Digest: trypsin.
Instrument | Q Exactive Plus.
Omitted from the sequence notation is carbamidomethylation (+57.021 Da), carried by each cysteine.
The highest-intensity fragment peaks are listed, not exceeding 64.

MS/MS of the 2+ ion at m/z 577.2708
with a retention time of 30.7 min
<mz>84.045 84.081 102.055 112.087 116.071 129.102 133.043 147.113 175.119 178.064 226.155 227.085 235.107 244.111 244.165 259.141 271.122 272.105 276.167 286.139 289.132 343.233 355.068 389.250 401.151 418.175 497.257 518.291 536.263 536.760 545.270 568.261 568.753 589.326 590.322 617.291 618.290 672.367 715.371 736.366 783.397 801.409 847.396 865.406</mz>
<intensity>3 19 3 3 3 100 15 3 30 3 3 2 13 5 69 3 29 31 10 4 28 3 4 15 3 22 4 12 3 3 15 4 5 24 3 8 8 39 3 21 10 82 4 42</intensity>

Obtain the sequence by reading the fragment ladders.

Precursor m/z 577.2708 at 2+ works out to 1152.527 Da neutral mass.

y ladder as read from the C-terminus, with water plus a proton (19.018) as the base:
y1 175.119: +156.101 = R
y2 276.167: +101.048 = T
y3 389.250: +113.083 = L/I
y4 518.291: +129.041 = E
y5 589.326: +71.035 = A
y6 736.366: +147.040 = M(+15.99)
y7 865.406: +129.040 = E
Subtracting the last y ion from MH+: 288.13 = a gap (could be C(+57.02) + K, in either order)

The b-ion series, read from the N-terminus, with a start of 1.007 (one proton):
b2 289.132: +288.125 = a gap (could be C(+57.02) + K, in either order)
b3 418.175: +129.043 = E

That gives <288.125>EM[Oxidation]AELTR; these steps do not settle the rest. Mass does not tell L from I, so L stands for either.

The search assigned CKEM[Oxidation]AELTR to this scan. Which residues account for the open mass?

- C[Carbamidomethyl]K: calculated 288.126, observed 288.125
Calculated mass 1152.527 Da; observed 1152.527 Da.

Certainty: 99%
Annotated peaks:
  84.05 imm E-H2O
  84.08 imm K-NH3
  102.06 imm E
  112.09 imm R-NH3
  133.04 a1+
  175.12 y1+
  259.14 y2-NH3+
  271.12 b2-H2O+
  272.11 b2-NH3+
  276.17 y2+
  289.13 b2+
  389.25 y3+
  401.15 b3-NH3+
  418.18 b3+
  497.26 y8++
  518.29 y4+
  545.27 prec-CH4SO++
  568.26 prec-H2O++
  568.75 prec-NH3++
  589.33 y5+
  672.37 y6-CH4SO+
  736.37 y6+
  801.41 y7-CH4SO+
  847.40 y7-H2O+
  865.41 y7+